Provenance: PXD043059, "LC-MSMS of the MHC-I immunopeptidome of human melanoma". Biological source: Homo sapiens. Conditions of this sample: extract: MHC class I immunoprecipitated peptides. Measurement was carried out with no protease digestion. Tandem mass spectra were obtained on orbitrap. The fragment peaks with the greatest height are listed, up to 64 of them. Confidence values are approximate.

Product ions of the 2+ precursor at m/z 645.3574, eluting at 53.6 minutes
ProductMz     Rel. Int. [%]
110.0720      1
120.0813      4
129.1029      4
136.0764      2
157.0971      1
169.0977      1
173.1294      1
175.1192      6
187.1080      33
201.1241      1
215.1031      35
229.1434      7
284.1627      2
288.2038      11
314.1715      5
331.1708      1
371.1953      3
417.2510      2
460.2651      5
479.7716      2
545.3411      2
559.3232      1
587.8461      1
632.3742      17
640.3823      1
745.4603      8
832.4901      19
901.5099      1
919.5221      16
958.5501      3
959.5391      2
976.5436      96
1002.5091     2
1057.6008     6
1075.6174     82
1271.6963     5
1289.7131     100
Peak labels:
y1 +R 175.1192
y2 +L 288.2038
y3 +E 417.2510
y4 +K 545.3411
y5 +S 632.3742
y6 +I 745.4603
y7 +S 832.4901
y8 +S 919.5221
y8^2 460.2651
y9 +G 976.5436
y10 +V 1075.6174
y11^2 +V 587.8461
b2 +DV 215.1031
b3 +V 314.1715
b4 +G 371.1953
b10 1002.5091
y8-18 901.5099
y9-18^2 479.7716
y10-18 1057.6008
a2 187.1080
prec 1289.7131
internal VG-28 129.1029
internal VG 157.0971
internal SI-28 173.1294
internal SI 201.1241
Top hit: DVVGSSISKELR
Certainty: near certain
Modified residues: none; Formula: C54H96N16O20; Theoretical neutral mass: 1288.6987 Da; Mass error: +1.2 ppm; Share of listed intensity explained: 94%; Order not shown by the fragments: none